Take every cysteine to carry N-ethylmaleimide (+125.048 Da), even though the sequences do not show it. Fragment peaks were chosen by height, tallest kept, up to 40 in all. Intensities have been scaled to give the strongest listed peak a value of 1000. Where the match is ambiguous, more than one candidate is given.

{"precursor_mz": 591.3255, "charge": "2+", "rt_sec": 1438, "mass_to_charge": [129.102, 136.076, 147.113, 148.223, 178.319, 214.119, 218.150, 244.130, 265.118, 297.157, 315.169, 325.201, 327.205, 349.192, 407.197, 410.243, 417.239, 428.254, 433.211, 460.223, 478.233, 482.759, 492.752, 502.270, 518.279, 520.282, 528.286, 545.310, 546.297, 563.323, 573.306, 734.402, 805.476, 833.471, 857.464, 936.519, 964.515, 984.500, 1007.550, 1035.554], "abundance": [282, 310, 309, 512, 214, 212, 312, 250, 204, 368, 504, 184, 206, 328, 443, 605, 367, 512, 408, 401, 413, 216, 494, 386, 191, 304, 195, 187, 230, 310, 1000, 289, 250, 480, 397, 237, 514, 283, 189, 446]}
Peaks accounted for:
  147.113 y1 +K
  218.150 y2 +A
  349.192 y3 +M
  857.464 y8
  325.201 b3 +APR
  734.402 b7
  833.471 b8 +V
  417.239 b8++
  964.515 b9 +M
  482.759 b9++
  1035.554 b10 +A
  518.279 b10++
  129.102 y1-H2O
  805.476 a8
  936.519 a9
  1007.550 a10
  297.157 internal-SQV-H2O
  315.169 internal-SQV
Hits:
  APRPPSQVMAK [99%]
PTMs: none; Error: -1.9 ppm

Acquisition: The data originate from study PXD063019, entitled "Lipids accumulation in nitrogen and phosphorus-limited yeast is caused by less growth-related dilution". Species listed for the study: Yarrowia lipolytica and Rhodotorula toruloides. The sample: strain: IFO0880; material: cells; method: label-free data-dependent acquisition, Orbitrap Fusion Lumos. Cleaved with trypsin. For these spectra the fragmentation method was HCD.